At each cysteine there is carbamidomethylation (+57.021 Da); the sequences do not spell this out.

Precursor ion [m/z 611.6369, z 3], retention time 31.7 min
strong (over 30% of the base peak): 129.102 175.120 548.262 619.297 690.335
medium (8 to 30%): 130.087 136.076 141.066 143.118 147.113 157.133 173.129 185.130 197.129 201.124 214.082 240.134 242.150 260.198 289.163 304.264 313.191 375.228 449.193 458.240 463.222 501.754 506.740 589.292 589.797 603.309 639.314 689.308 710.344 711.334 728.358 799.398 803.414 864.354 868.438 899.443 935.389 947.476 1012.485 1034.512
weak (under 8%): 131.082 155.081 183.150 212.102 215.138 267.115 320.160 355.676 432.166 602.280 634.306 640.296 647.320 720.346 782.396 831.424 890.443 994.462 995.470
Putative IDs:
* QALQDTAASGSLAAVCNR (confidence 99%)
Chemical formula: C73H125N25O28S; Precursor mass error: +2.3 ppm; Explained intensity: 55%; Species: Toxoplasma gondii; Order taken from the database: Q1-L3, Q4-D5, T6-A7
Marked peaks: y_6 (690.335), y_5 (619.297), y_4 (548.262), y_1 (175.120), y_3 (449.193), y_7 (803.414), int. LQ (242.150), y_9 (947.476), b_7-18 (710.344), y_10 (1034.512), b_11-18 (1012.485), b_8 (799.398), b_7 (728.358), int. SL-28 (173.129), int. AL (185.130), y_2 (289.163), b_3 (313.191), int. AL-28 (157.133), y_13^2 (639.314), b_7-17 (711.334), int. SL (201.124), y_3-17 (432.166), y_5-17 (602.280), y_8 (890.443), b_6-17 (640.296)

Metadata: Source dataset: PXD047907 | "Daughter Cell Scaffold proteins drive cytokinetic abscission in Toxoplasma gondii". This one is from Toxoplasma gondii GT1. Recorded for this sample: material: tachyzoites. Digested with trypsin. What were the spectra measured on? Q Exactive.